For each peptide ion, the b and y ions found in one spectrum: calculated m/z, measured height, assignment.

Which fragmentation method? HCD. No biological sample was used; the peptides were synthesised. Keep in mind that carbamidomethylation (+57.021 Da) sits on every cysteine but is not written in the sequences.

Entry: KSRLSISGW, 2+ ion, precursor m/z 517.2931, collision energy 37
mz=205.097 | h=100 | ion=y1
mz=262.119 | h=66 | ion=y2
mz=286.679 | h=6 | ion=b5(2+)
mz=349.151 | h=11 | ion=y3
mz=372.235 | h=9 | ion=b3
mz=386.737 | h=3 | ion=b7(2+)
mz=415.248 | h=4 | ion=b8(2+)
mz=485.319 | h=3 | ion=b4
mz=572.352 | h=16 | ion=b5
mz=685.436 | h=26 | ion=b6
mz=772.468 | h=21 | ion=b7
mz=818.452 | h=7 | ion=y7
mz=829.489 | h=56 | ion=b8
mz=905.484 | h=35 | ion=y8

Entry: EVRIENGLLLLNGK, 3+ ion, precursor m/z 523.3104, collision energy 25
mz=147.113 | h=2 | ion=y1
mz=204.134 | h=3 | ion=y2
mz=272.676 | h=7 | ion=y5(2+)
mz=318.177 | h=14 | ion=y3
mz=329.218 | h=18 | ion=y6(2+)
mz=371.198 | h=2 | ion=b6(2+)
mz=385.760 | h=2 | ion=y7(2+)
mz=399.709 | h=12 | ion=b7(2+)
mz=431.261 | h=48 | ion=y4
mz=456.251 | h=9 | ion=b8(2+)
mz=498.303 | h=1 | ion=b4
mz=512.793 | h=4 | ion=b9(2+)
mz=544.345 | h=84 | ion=y5
mz=627.346 | h=4 | ion=b5
mz=657.429 | h=100 | ion=y6
mz=670.406 | h=5 | ion=y12(2+)
mz=741.389 | h=3 | ion=b6
mz=770.513 | h=4 | ion=y7
mz=798.410 | h=61 | ion=b7
mz=827.535 | h=3 | ion=y8
mz=911.495 | h=38 | ion=b8
mz=1024.579 | h=11 | ion=b9
mz=1137.663 | h=1 | ion=b10

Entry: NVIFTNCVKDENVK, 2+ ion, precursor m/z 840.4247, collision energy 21
mz=147.113 | h=17 | ion=y1
mz=214.119 | h=54 | ion=b2
mz=246.181 | h=9 | ion=y2
mz=327.203 | h=47 | ion=b3
mz=360.224 | h=12 | ion=y3
mz=474.271 | h=12 | ion=b4
mz=489.267 | h=25 | ion=y4
mz=575.319 | h=6 | ion=b5
mz=603.793 | h=4 | ion=y10(2+)
mz=604.294 | h=15 | ion=y5
mz=660.816 | h=4 | ion=b11(2+)
mz=677.327 | h=44 | ion=y11(2+)
mz=717.838 | h=15 | ion=b12(2+)
mz=732.389 | h=16 | ion=y6
mz=733.869 | h=100 | ion=y12(2+)
mz=767.372 | h=15 | ion=b13(2+)
mz=783.403 | h=6 | ion=y13(2+)
mz=849.392 | h=4 | ion=b7
mz=948.461 | h=5 | ion=b8
mz=991.488 | h=10 | ion=y8
mz=1076.556 | h=5 | ion=b9
mz=1105.531 | h=19 | ion=y9
mz=1191.583 | h=16 | ion=b10
mz=1206.578 | h=30 | ion=y10
mz=1320.625 | h=10 | ion=b11
mz=1353.647 | h=42 | ion=y11
mz=1434.668 | h=7 | ion=b12
mz=1466.731 | h=13 | ion=y12
mz=1533.737 | h=8 | ion=b13

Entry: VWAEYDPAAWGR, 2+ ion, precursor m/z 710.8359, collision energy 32
mz=175.119 | h=5 | ion=y1
mz=232.140 | h=5 | ion=y2
mz=286.155 | h=34 | ion=b2
mz=329.177 | h=2 | ion=y6(2+)
mz=357.192 | h=10 | ion=b3
mz=418.220 | h=5 | ion=y3
mz=486.235 | h=3 | ion=b4
mz=489.257 | h=3 | ion=y4
mz=560.294 | h=2 | ion=y5
mz=657.347 | h=100 | ion=y6
mz=772.374 | h=13 | ion=y7
mz=935.437 | h=19 | ion=y8
mz=1064.480 | h=19 | ion=y9
mz=1135.517 | h=52 | ion=y10
mz=1321.596 | h=1 | ion=y11

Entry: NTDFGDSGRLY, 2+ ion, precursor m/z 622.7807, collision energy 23
mz=182.081 | h=8 | ion=y1
mz=216.098 | h=100 | ion=b2
mz=295.165 | h=7 | ion=y2
mz=331.125 | h=35 | ion=b3
mz=451.266 | h=2 | ion=y3
mz=457.722 | h=6 | ion=y8(2+)
mz=475.702 | h=5 | ion=b9(2+)
mz=478.193 | h=16 | ion=b4
mz=508.288 | h=11 | ion=y4
mz=515.235 | h=3 | ion=y9(2+)
mz=532.244 | h=9 | ion=b10(2+)
mz=535.215 | h=4 | ion=b5
mz=565.759 | h=11 | ion=y10(2+)
mz=595.320 | h=22 | ion=y5
mz=650.242 | h=3 | ion=b6
mz=710.347 | h=11 | ion=y6
mz=737.274 | h=1 | ion=b7
mz=767.368 | h=51 | ion=y7
mz=914.437 | h=31 | ion=y8
mz=950.396 | h=3 | ion=b9
mz=1029.464 | h=43 | ion=y9
mz=1063.480 | h=2 | ion=b10
mz=1130.511 | h=1 | ion=y10

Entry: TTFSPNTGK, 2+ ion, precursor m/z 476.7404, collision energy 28
mz=147.113 | h=3 | ion=y1
mz=203.103 | h=38 | ion=b2
mz=204.134 | h=2 | ion=y2
mz=258.642 | h=2 | ion=y5(2+)
mz=305.182 | h=5 | ion=y3
mz=375.693 | h=4 | ion=y7(2+)
mz=426.217 | h=2 | ion=y8(2+)
mz=437.203 | h=3 | ion=b4
mz=516.278 | h=49 | ion=y5
mz=603.310 | h=50 | ion=y6
mz=750.378 | h=100 | ion=y7
mz=851.426 | h=7 | ion=y8

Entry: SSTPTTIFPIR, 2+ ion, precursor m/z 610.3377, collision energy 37
mz=175.071 | h=7 | ion=b2
mz=175.119 | h=30 | ion=y1
mz=288.203 | h=2 | ion=y2
mz=385.256 | h=50 | ion=y3
mz=472.782 | h=9 | ion=y8(2+)
mz=532.324 | h=89 | ion=y4
mz=645.408 | h=54 | ion=y5
mz=746.456 | h=87 | ion=y6
mz=847.504 | h=65 | ion=y7
mz=944.556 | h=100 | ion=y8
mz=1045.604 | h=4 | ion=y9

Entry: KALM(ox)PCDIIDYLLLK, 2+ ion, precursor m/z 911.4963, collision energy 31
mz=147.113 | h=25 | ion=y1
mz=200.139 | h=4 | ion=b2
mz=260.197 | h=45 | ion=y2
mz=313.223 | h=12 | ion=b3
mz=373.281 | h=26 | ion=y3
mz=460.259 | h=37 | ion=b4
mz=473.230 | h=4 | ion=b8(2+)
mz=486.365 | h=9 | ion=y4
mz=529.772 | h=5 | ion=b9(2+)
mz=587.286 | h=29 | ion=b10(2+)
mz=649.428 | h=31 | ion=y5
mz=668.817 | h=43 | ion=b11(2+)
mz=681.870 | h=31 | ion=y11(2+)
mz=717.342 | h=2 | ion=b6
mz=725.359 | h=21 | ion=b12(2+)
mz=755.388 | h=8 | ion=y12(2+)
mz=764.455 | h=10 | ion=y6
mz=781.901 | h=7 | ion=b13(2+)
mz=832.369 | h=9 | ion=b7
mz=838.444 | h=3 | ion=b14(2+)
mz=847.449 | h=1 | ion=y14(2+)
mz=877.539 | h=8 | ion=y7
mz=945.453 | h=10 | ion=b8
mz=1058.537 | h=8 | ion=b9
mz=1105.650 | h=6 | ion=y9
mz=1173.564 | h=40 | ion=b10
mz=1265.681 | h=6 | ion=y10
mz=1336.628 | h=26 | ion=b11
mz=1362.734 | h=100 | ion=y11
mz=1449.712 | h=21 | ion=b12
mz=1509.769 | h=8 | ion=y12
mz=1562.796 | h=15 | ion=b13
mz=1622.853 | h=2 | ion=y13
mz=1675.880 | h=4 | ion=b14
mz=1693.890 | h=4 | ion=y14

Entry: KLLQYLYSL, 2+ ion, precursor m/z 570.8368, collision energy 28
mz=132.102 | h=42 | ion=y1
mz=219.134 | h=100 | ion=y2
mz=242.186 | h=3 | ion=b2
mz=355.270 | h=7 | ion=b3
mz=380.242 | h=4 | ion=b6(2+)
mz=382.197 | h=15 | ion=y3
mz=461.773 | h=2 | ion=b7(2+)
mz=483.329 | h=7 | ion=b4
mz=495.281 | h=2 | ion=y4
mz=505.289 | h=9 | ion=b8(2+)
mz=646.392 | h=17 | ion=b5
mz=658.345 | h=4 | ion=y5
mz=759.476 | h=48 | ion=b6
mz=786.403 | h=2 | ion=y6
mz=899.487 | h=2 | ion=y7
mz=922.540 | h=59 | ion=b7
mz=1009.572 | h=25 | ion=b8

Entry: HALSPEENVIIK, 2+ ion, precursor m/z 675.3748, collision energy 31
mz=147.113 | h=52 | ion=y1
mz=209.103 | h=100 | ion=b2
mz=260.197 | h=29 | ion=y2
mz=322.187 | h=20 | ion=b3
mz=373.281 | h=12 | ion=y3
mz=382.682 | h=4 | ion=b7(2+)
mz=409.219 | h=21 | ion=b4
mz=439.704 | h=7 | ion=b8(2+)
mz=472.349 | h=3 | ion=y4
mz=489.238 | h=16 | ion=b9(2+)
mz=514.785 | h=3 | ion=y9(2+)
mz=545.780 | h=3 | ion=b10(2+)
mz=586.392 | h=5 | ion=y5
mz=602.322 | h=5 | ion=b11(2+)
mz=715.435 | h=3 | ion=y6
mz=764.357 | h=10 | ion=b7
mz=878.400 | h=26 | ion=b8
mz=941.530 | h=29 | ion=y8
mz=977.469 | h=32 | ion=b9
mz=1028.562 | h=26 | ion=y9
mz=1090.553 | h=19 | ion=b10
mz=1141.646 | h=38 | ion=y10
mz=1203.637 | h=6 | ion=b11
mz=1212.683 | h=19 | ion=y11

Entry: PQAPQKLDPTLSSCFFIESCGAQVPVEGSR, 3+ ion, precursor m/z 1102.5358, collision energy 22
mz=226.119 | h=4 | ion=b2
mz=297.156 | h=7 | ion=b3
mz=319.172 | h=9 | ion=y3
mz=448.215 | h=7 | ion=y4
mz=595.332 | h=2 | ion=b11(2+)
mz=644.336 | h=100 | ion=y6
mz=743.405 | h=17 | ion=y7
mz=762.380 | h=2 | ion=b14(2+)
mz=835.914 | h=7 | ion=b15(2+)
mz=871.463 | h=11 | ion=y8
mz=878.473 | h=15 | ion=b8
mz=909.448 | h=13 | ion=b16(2+)
mz=942.500 | h=7 | ion=y9
mz=965.990 | h=15 | ion=b17(2+)
mz=999.522 | h=17 | ion=y10
mz=1030.511 | h=17 | ion=b18(2+)
mz=1074.027 | h=11 | ion=b19(2+)
mz=1154.043 | h=7 | ion=b20(2+)
mz=1159.552 | h=13 | ion=y11
mz=1182.554 | h=4 | ion=b21(2+)
mz=1189.658 | h=4 | ion=b11
mz=1214.567 | h=7 | ion=y22(2+)
mz=1218.072 | h=7 | ion=b22(2+)
mz=1246.584 | h=20 | ion=y12
mz=1282.101 | h=17 | ion=b23(2+)
mz=1331.636 | h=50 | ion=b24(2+)
mz=1375.627 | h=17 | ion=y13
mz=1429.696 | h=4 | ion=b26(2+)
mz=1488.711 | h=7 | ion=y14
mz=1494.218 | h=4 | ion=b27(2+)
mz=1505.226 | h=4 | ion=y27(2+)
mz=1540.744 | h=2 | ion=y28(2+)
mz=1635.780 | h=4 | ion=y15

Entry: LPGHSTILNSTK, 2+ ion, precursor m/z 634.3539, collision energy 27
mz=147.113 | h=5 | ion=y1
mz=211.144 | h=6 | ion=b2
mz=248.160 | h=4 | ion=y2
mz=268.166 | h=2 | ion=b3
mz=335.193 | h=4 | ion=y3
mz=405.224 | h=7 | ion=b4
mz=449.235 | h=4 | ion=y4
mz=492.257 | h=3 | ion=b5
mz=500.775 | h=15 | ion=y9(2+)
mz=510.777 | h=1 | ion=b10(2+)
mz=529.285 | h=18 | ion=y10(2+)
mz=562.320 | h=5 | ion=y5
mz=577.812 | h=100 | ion=y11(2+)
mz=593.304 | h=2 | ion=b6
mz=675.404 | h=3 | ion=y6
mz=706.388 | h=4 | ion=b7
mz=776.451 | h=7 | ion=y7
mz=819.472 | h=3 | ion=b8
mz=863.483 | h=19 | ion=y8
mz=933.515 | h=3 | ion=b9
mz=1000.542 | h=4 | ion=y9
mz=1020.547 | h=2 | ion=b10
mz=1057.564 | h=16 | ion=y10
mz=1121.595 | h=3 | ion=b11
mz=1154.616 | h=2 | ion=y11

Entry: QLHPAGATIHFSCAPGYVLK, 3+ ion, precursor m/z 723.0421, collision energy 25
mz=147.113 | h=12 | ion=y1
mz=260.197 | h=8 | ion=y2
mz=379.209 | h=28 | ion=b3
mz=513.778 | h=16 | ion=b10(2+)
mz=587.312 | h=8 | ion=b11(2+)
mz=639.819 | h=16 | ion=y11(2+)
mz=676.403 | h=8 | ion=y6
mz=894.959 | h=100 | ion=y17(2+)
mz=904.930 | h=8 | ion=b17(2+)
mz=907.471 | h=8 | ion=y8
mz=954.465 | h=12 | ion=b18(2+)
mz=963.488 | h=20 | ion=y18(2+)
mz=994.503 | h=24 | ion=y9
mz=1141.571 | h=16 | ion=y10

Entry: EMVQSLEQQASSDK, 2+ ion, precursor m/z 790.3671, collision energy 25
mz=147.113 | h=2 | ion=y1
mz=261.090 | h=41 | ion=b2
mz=262.140 | h=4 | ion=y2
mz=349.172 | h=13 | ion=y3
mz=360.159 | h=18 | ion=b3
mz=436.204 | h=25 | ion=y4
mz=488.217 | h=10 | ion=b4
mz=507.241 | h=19 | ion=y5
mz=575.249 | h=9 | ion=b5
mz=610.791 | h=18 | ion=y11(2+)
mz=635.299 | h=15 | ion=y6
mz=660.326 | h=28 | ion=y12(2+)
mz=688.333 | h=3 | ion=b6
mz=763.358 | h=33 | ion=y7
mz=817.376 | h=2 | ion=b7
mz=892.401 | h=75 | ion=y8
mz=1005.485 | h=35 | ion=y9
mz=1092.517 | h=100 | ion=y10
mz=1144.530 | h=7 | ion=b10
mz=1220.575 | h=39 | ion=y11
mz=1319.644 | h=14 | ion=y12